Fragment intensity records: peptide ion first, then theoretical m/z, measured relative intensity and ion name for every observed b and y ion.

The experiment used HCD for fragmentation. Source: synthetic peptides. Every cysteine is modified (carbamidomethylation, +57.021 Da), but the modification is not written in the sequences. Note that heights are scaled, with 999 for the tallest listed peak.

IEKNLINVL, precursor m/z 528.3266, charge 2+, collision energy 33
(132.10 659) "y1"
(231.17 599) "y2"
(243.13 470) "b2"
(299.68 30) "b5 2+"
(345.21 60) "y3"
(356.22 230) "b6 2+"
(371.23 110) "b3"
(413.25 260) "b7 2+"
(485.27 380) "b4"
(598.36 709) "b5"
(685.42 20) "y6"
(711.44 509) "b6"
(813.52 330) "y7"
(825.48 999) "b7"
(924.55 170) "b8"
(942.56 140) "y8"

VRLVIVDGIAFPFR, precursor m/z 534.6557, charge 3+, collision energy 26
(175.12 20) "y1"
(210.12 80) "y3 2+"
(283.66 70) "y4 2+"
(322.19 20) "y2"
(340.74 20) "b6 2+"
(398.26 30) "b7 2+"
(419.24 410) "y3"
(426.77 70) "b8 2+"
(468.33 80) "b4"
(483.31 20) "b9 2+"
(566.31 519) "y4"
(581.41 310) "b5"
(637.35 999) "y5"
(680.48 130) "b6"
(750.43 40) "y6"
(795.51 100) "b7"
(807.45 70) "y7"
(852.53 789) "b8"
(922.48 100) "y8"
(965.61 160) "b9"
(1036.65 90) "b10"

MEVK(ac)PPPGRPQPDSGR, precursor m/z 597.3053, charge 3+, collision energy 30
(261.09 100) "b2"
(319.17 50) "y3"
(360.16 30) "b3"
(530.26 30) "b4"
(533.77 30) "y10 2+"
(582.30 100) "y11 2+"
(630.83 999) "y12 2+"
(715.88 120) "y13 2+"
(756.36 10) "y7"
(765.41 80) "y14 2+"
(829.93 20) "y15 2+"

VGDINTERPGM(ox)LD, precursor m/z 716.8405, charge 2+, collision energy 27
(134.04 10) "y1"
(157.10 80) "b2"
(247.13 140) "y2"
(272.12 889) "b3"
(385.21 220) "b4"
(394.16 30) "y3"
(451.19 10) "y4"
(499.25 130) "b5"
(520.26 20) "b10 2+"
(524.74 30) "y9 2+"
(548.24 639) "y5"
(581.28 60) "y10 2+"
(593.78 280) "b11 2+"
(600.30 60) "b6"
(638.80 20) "y11 2+"
(650.32 220) "b12 2+"
(667.31 60) "y12 2+"
(704.34 350) "y6"
(729.34 70) "b7"
(833.38 380) "y7"
(885.44 509) "b8"
(934.43 519) "y8"
(1039.52 20) "b10"
(1048.47 999) "y9"
(1161.56 100) "y10"
(1186.55 60) "b11"
(1276.58 50) "y11"
(1333.61 100) "y12"

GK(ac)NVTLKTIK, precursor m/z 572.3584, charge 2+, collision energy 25
(147.11 400) "y1"
(228.13 659) "b2"
(260.20 70) "y2"
(342.18 300) "b3"
(361.24 190) "y3"
(441.25 200) "b4"
(442.76 30) "b8 2+"
(458.79 180) "y8 2+"
(489.34 120) "y4"
(542.29 60) "b5"
(543.85 100) "y9 2+"
(602.42 130) "y5"
(655.38 90) "b6"
(703.47 559) "y6"
(802.54 250) "y7"
(884.52 150) "b8"
(916.58 999) "y8"
(997.60 230) "b9"

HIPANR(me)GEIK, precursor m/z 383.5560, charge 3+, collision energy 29
(147.11 260) "y1"
(251.15 529) "b2"
(260.20 210) "y2"
(380.71 10) "b7 2+"
(401.23 20) "y7 2+"
(445.24 90) "b8 2+"
(446.26 20) "y4"
(449.76 999) "y8 2+"
(501.78 20) "b9 2+"
(506.30 70) "y9 2+"
(730.42 50) "y6"
(801.46 100) "y7"
(889.46 10) "b8"
(898.51 40) "y8"

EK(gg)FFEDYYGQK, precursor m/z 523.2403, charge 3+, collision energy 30
(147.11 180) "y1"
(248.13 50) "y4 2+"
(275.17 90) "y2"
(329.66 130) "y5 2+"
(332.19 729) "y3"
(372.19 150) "b2"
(495.26 999) "y4"
(519.26 150) "b3"
(658.32 450) "y5"
(666.32 140) "b4"
(773.35 659) "y6"
(795.37 30) "b5"
(902.39 180) "y7"
(910.39 190) "b6"
(1049.46 50) "y8"
(1073.46 70) "b7"

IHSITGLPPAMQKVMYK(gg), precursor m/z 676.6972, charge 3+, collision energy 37
(251.15 639) "b2"
(261.16 999) "y1"
(338.18 350) "b3"
(605.31 290) "y9 2+"
(609.34 829) "b6"
(653.84 360) "y10 2+"
(654.33 190) "y4"
(722.42 689) "b7"
(782.42 200) "y5"
(884.47 240) "b16 2+"
(910.48 190) "y6"
(1041.52 170) "y7"
(1112.56 210) "y8"
(1209.61 410) "y9"